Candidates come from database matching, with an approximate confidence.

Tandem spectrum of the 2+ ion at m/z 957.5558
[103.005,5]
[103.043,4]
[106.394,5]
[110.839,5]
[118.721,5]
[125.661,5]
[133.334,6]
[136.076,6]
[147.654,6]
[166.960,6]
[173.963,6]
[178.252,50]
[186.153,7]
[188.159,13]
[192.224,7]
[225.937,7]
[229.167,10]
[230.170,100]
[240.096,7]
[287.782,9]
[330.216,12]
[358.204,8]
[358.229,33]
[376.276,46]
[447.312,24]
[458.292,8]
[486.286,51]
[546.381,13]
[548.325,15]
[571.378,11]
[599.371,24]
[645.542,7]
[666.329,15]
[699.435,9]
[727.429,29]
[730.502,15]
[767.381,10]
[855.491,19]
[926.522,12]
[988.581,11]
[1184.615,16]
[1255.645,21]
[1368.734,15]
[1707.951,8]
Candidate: (tmt)-QQLQQAEEALVAK(tmt) (confidence 99%)
Mods: a TMT 6/10/11-plex tag on the N-terminus and a TMT 6/10/11-plex tag on K13
Molecular formula: C78[13C]8H146N20[15N]2O26
Calculated monoisotopic mass: 1913.0988 Da
Mass error: -0.9 ppm
Bond coverage: 11 of 12
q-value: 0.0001
Stretches of unproven order: none
Annotation: 230.170 = whole tag, 358.229 = b1, 376.276 = y1, 447.312 = y2, 458.292 = a2, 486.286 = b2, 546.381 = y3, 571.378 = a3, 599.371 = b3, 699.435 = a4, 727.429 = b4, 730.502 = y5, 855.491 = b5, 926.522 = b6, 988.581 = y7, 1184.615 = b8, 1255.645 = b9, 1368.734 = b10

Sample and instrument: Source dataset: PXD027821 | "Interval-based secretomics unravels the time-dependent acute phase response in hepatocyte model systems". Taxon: Homo sapiens. The sample: material: secretome (cell culture supernatant). Enzymatic digestion was performed using trypsin. The instrument in this experiment was Q Exactive.